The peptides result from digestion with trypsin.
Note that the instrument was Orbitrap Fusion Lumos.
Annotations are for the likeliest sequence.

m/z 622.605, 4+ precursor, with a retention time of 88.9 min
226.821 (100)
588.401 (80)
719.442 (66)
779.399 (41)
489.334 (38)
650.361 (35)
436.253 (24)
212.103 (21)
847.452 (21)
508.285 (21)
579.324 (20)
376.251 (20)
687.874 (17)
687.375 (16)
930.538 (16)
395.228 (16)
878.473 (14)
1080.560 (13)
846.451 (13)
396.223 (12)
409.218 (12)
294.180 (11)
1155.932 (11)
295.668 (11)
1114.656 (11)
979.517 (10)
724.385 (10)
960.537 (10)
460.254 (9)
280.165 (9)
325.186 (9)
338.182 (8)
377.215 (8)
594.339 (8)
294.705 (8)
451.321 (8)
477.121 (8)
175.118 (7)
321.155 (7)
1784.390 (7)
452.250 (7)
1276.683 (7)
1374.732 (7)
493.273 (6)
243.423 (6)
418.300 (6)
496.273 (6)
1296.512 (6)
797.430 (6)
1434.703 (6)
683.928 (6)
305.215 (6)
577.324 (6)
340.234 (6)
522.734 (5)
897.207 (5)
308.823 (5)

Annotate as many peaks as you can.
175.118 y1 +R; 338.182 y2 +Y; 409.218 y3 +A; 508.285 y4 +V; 579.324 y5 +A; 650.361 y6 +A; 779.399 y7 +E; 878.473 y8 +V; 979.517 y9 +T; 1080.560 y10 +T; 1276.683 y12 +PV; 687.375 y13^2 +P; 376.251 b1 +(+304.21)-A; 489.334 b2 +I; 588.401 b3 +V; 719.442 b4 +M; 930.538 b6 +PN; 1114.656 b8 +LA; 321.155 y2-17; 212.103 internal PN; 294.180 internal PPV; 325.186 internal PNL; 395.228 internal PPVT; 396.223 internal PNLA; 493.273 internal PNLAP; 496.273 internal PPVTT; 305.215 cleaved tag; 687.874 y13^2 iso1

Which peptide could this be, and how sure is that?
{"(+304.21)-AIVMPNLAPPVTTVEAAVAYR": "99%"}

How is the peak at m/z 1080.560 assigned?
Identity of m/z 1080.560: y10 - the last 10 residues (TTVEAAVAYR), charge 1+.

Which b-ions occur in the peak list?
b1, b2, b3, b4, b6 and b8.

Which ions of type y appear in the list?
y1, y2, y3, y4, y5, y6, y7, y8, y9, y10, y12 and y13.

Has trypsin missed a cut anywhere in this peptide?
None.